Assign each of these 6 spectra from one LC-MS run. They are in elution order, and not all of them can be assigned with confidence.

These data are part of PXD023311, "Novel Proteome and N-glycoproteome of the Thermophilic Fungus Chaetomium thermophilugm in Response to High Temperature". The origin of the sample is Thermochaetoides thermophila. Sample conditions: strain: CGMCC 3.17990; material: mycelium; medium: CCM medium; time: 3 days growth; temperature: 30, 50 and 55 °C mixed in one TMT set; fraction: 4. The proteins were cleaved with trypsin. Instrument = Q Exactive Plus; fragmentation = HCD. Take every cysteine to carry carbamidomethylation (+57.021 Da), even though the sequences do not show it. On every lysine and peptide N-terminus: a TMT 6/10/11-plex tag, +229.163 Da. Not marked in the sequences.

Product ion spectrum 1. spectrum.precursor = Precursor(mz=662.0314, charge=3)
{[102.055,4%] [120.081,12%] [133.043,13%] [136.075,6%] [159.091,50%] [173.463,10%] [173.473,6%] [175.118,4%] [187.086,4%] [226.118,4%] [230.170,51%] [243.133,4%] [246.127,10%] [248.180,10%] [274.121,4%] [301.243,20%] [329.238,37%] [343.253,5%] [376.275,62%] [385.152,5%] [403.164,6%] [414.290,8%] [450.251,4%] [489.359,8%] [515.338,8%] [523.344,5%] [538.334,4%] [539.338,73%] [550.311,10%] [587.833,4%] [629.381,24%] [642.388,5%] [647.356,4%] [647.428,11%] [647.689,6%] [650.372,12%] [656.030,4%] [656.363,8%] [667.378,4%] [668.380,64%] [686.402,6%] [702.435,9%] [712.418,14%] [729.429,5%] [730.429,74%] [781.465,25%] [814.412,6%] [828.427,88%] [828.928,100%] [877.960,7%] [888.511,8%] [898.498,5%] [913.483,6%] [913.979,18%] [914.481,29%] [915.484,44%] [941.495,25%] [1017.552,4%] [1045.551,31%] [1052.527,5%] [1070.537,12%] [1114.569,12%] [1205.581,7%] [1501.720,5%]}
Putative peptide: unassigned
Neutral mass: 1983.072 Da

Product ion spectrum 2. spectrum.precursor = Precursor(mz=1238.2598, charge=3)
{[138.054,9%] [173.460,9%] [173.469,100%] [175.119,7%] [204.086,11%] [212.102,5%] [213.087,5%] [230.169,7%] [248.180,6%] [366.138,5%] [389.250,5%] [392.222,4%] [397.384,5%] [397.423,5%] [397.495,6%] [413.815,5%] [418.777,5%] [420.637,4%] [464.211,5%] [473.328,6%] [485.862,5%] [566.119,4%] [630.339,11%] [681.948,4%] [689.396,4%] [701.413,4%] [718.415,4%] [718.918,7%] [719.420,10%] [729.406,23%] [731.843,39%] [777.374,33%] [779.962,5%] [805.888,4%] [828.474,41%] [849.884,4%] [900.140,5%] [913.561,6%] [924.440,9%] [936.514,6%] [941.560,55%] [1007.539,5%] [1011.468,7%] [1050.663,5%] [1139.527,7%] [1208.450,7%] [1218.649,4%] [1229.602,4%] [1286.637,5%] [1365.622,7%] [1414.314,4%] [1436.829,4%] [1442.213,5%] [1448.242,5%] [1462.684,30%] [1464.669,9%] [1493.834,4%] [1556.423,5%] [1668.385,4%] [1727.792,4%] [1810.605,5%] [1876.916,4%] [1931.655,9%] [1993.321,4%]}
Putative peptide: GNTQVVLPN[+0.9840]LTESYSSSQDPPEQSFPMCTIR (confidence 45%); GNTQVVLPNLTESYSSSQDPPEQSFPMCTIR with an M+1 precursor (confidence 30%); GNTQVVLPNLTESYSSSQ[+0.9840]DPPEQSFPMCTIR (confidence 15%)
The 1 Da shift has two readings: isotope or deamidation.
Organism: Chaetomium thermophilum; Neutral mass: 3711.758 Da
Fragment matches for the leading candidate: b7 at 941.56 | b6 at 828.47 | y12^2+ at 731.84 | y6 at 777.37 | y12 at 1462.68 | b5 at 729.41 | b4 at 630.34 | y7 at 924.44 | y11 at 1365.62 | tag ion at 230.17 | y9 at 1139.53 | y8 at 1011.47 | y1 at 175.12 | a7 at 913.56 | y3 at 389.25 | internal PN[+0.9840] at 213.09 | a5 at 701.41

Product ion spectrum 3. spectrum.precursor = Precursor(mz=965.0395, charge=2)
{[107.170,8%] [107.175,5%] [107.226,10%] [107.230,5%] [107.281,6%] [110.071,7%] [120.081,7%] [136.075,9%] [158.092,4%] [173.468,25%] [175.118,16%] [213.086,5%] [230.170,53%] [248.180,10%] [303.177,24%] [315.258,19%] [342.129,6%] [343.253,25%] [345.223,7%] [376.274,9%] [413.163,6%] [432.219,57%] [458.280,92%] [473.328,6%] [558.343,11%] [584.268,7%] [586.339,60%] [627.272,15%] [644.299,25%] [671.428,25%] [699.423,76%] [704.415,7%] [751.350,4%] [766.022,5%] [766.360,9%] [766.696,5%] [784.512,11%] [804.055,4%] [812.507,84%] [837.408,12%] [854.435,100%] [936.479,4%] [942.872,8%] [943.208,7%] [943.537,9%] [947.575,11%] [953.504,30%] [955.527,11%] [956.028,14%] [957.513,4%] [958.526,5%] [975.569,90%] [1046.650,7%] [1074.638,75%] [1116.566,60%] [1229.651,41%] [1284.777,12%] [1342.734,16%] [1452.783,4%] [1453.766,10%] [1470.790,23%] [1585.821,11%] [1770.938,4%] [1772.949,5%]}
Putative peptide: LDQLIYVPLPDEAGR with an M+1 precursor (confidence 99%)
PTMs: only the fixed ones; Calculated monoisotopic mass: 1927.0618 Da; Explained intensity: 86%; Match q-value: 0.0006; Organism: Chaetomium thermophilum; Neutral mass: 1928.064 Da (M+1 peak)
Fragment matches: y8 at 854.44 | b2 at 458.28 | b6 at 975.57 | b5 at 812.51 | b4 at 699.42 | b7 at 1074.64 | y10 at 1116.57 | b3 at 586.34 | y4 at 432.22 | tag ion at 230.17 | y11 at 1229.65 | y9 at 953.50 | y6 at 644.30 | b1 at 343.25 | a4 at 671.43 | y3 at 303.18 | y13 at 1470.79 | a1 at 315.26 | y12 at 1342.73 | y1 at 175.12 | y6-NH3 at 627.27 | prec-NH3^2+ at 956.03 | y8-NH3 at 837.41 | b9 at 1284.78 | y14 at 1585.82 | a6 at 947.58 | a5 at 784.51 | prec-H2O^2+ at 955.53 | a3 at 558.34 | y13-NH3 at 1453.77 | immonium Y at 136.08 | a7 at 1046.65 | internal PDEA at 413.16 | internal PDE at 342.13 | internal PD at 213.09 | y1-NH3 at 158.09 | y13-H2O at 1452.78 | y9-NH3 at 936.48

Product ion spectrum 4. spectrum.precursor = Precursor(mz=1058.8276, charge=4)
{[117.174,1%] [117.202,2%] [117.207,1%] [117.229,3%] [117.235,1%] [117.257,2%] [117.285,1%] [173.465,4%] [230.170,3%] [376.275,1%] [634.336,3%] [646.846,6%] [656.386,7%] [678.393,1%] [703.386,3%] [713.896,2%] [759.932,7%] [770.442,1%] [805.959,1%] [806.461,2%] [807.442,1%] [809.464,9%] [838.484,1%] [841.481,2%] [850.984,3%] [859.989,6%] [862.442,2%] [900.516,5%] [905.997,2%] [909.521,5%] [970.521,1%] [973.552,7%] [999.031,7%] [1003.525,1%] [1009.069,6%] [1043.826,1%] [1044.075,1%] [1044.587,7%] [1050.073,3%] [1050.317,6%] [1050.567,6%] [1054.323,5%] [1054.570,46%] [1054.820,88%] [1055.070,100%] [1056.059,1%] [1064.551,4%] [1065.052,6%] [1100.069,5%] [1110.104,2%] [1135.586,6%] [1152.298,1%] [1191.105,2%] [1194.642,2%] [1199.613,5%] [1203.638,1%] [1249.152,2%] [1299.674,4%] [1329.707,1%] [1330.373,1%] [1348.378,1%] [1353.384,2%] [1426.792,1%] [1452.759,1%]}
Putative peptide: AAFDEGKDLLVTVQAAM[+15.9949]GEEAAIDFKENTSK with an M+1 precursor (confidence 90%)
PTMs: oxidation on M17; Calculated monoisotopic mass: 4230.2541 Da; Explained intensity: 23%; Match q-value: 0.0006; Organism: Chaetomium thermophilum; Neutral mass: 4231.281 Da (M+1 peak)
Fragment matches: b11^2+ at 809.46 | y14^2+ at 999.03 | y7^2+ at 656.39 | b16^2+ at 1044.59 | b14^2+ at 973.55 | b10^2+ at 759.93 | b12^2+ at 859.99 | b15^2+ at 1009.07 | b8^2+ at 646.85 | b13-H2O^2+ at 900.52 | b13^2+ at 909.52 | b12-H2O^2+ at 850.98 | b9^2+ at 703.39 | b4 at 634.34 | tag ion at 230.17 | y12^2+ at 906.00 | y11^2+ at 841.48 | y8^2+ at 713.90 | y10^2+ 13C at 806.46 | y4 at 678.39 | y1 at 376.28 | y13^2+ at 970.52 | y10^2+ at 805.96 | y5 at 807.44 | y8 at 1426.79 | y9^2+ at 770.44

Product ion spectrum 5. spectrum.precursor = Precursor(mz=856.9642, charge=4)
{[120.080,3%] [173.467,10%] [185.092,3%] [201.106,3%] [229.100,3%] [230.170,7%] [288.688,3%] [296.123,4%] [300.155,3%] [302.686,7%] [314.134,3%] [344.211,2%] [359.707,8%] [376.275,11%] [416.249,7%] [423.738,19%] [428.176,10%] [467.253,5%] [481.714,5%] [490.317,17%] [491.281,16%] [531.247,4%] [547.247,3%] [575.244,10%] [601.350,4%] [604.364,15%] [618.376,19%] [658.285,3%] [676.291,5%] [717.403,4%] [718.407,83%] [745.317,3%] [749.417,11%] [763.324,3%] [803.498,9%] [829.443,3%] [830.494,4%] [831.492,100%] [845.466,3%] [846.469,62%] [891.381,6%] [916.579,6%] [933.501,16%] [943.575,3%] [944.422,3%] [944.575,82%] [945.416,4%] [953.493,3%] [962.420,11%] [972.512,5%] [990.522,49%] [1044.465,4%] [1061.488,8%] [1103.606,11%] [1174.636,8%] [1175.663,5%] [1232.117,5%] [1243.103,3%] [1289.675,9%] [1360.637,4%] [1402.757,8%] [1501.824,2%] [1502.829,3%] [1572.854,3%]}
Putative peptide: NFINLIP[+15.9949]SENFTSQAVLDALGSPMQNK with an M+2 precursor (confidence 90%)
PTMs: oxidation on P7; Calculated monoisotopic mass: 3421.7957 Da; Explained intensity: 79%; Organism: Chaetomium thermophilum; Neutral mass: 3423.828 Da (M+2 peak)
Fragment matches: b5 at 831.49 | b4 at 718.41 | b6 at 944.58 | y5 at 846.47 | y7 at 990.52 | y5^2+ at 423.74 | y3 at 618.38 | y2 at 490.32 | y6 at 933.50 | b2 at 491.28 | b3 at 604.36 | y8 at 1103.61 | y1 at 376.28 | y4 at 749.42 | a5 at 803.50 | y10 at 1289.68 | y11 at 1402.76 | y9 at 1174.64 | tag ion at 230.17 | a6 at 916.58 | y6^2+ at 467.25 | y7-H2O at 972.51 | y3-NH3 at 601.35 | y5-NH3 at 829.44 | internal PM-CO at 201.11 | internal PM at 229.10 | immonium F at 120.08 | y12 13C at 1502.83 | internal LDA at 300.16 | y13 at 1572.85 | internal SP at 185.09 | y12 at 1501.82 | b1 at 344.21

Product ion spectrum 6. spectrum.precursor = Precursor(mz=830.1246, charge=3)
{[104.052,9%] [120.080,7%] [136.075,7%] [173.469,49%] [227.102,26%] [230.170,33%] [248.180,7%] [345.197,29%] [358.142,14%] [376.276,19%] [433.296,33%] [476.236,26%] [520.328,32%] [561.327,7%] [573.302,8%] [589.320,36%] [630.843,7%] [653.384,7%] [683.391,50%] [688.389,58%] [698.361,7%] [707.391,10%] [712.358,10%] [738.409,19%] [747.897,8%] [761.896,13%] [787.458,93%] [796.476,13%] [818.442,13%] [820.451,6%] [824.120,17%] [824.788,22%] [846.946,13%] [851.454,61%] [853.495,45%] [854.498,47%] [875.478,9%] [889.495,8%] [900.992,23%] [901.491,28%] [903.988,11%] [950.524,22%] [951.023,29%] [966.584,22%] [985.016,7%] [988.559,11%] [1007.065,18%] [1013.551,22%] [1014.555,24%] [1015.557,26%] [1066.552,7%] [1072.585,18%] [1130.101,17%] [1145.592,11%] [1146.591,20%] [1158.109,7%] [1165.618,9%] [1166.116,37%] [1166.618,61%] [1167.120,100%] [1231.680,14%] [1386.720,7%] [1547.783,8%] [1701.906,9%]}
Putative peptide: unassigned
Neutral mass: 2487.352 Da